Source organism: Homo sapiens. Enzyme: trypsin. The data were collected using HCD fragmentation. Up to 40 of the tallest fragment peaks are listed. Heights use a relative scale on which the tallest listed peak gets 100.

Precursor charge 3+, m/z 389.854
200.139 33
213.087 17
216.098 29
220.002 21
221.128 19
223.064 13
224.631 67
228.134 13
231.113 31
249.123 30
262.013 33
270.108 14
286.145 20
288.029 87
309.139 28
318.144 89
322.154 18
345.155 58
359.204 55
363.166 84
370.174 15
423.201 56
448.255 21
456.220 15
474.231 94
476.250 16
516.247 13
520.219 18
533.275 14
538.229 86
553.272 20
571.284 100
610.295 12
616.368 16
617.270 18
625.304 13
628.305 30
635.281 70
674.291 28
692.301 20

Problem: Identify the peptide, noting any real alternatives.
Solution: FTNIGPDTM[Oxidation]R (confidence 99%)

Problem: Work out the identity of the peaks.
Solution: y5-CH4SO = 571.284, y4-CH4SO = 474.231, y5(2+) = 318.144, y4 = 538.229, b3 = 363.166, y5 = 635.281, b3-H2O = 345.155, y3 = 423.201, y3-CH4SO = 359.204, internal NI-CO = 200.139, b2-H2O = 231.113, y6-CH4SO = 628.305, b2 = 249.123, internal TN = 216.098, y6-H2O = 674.291, y5-H2O(2+) = 309.139, a4 = 448.255, y5-CH4SO(2+) = 286.145, y6 = 692.301, a2 = 221.128, y4-H2O = 520.219, y5-H2O = 617.270, y2 = 322.154, internal PD = 213.087, b4 = 476.250, b5 = 533.275, internal GPD = 270.108, internal NI = 228.134, b5-NH3 = 516.247

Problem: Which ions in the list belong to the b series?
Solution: b2, b3, b4 and b5.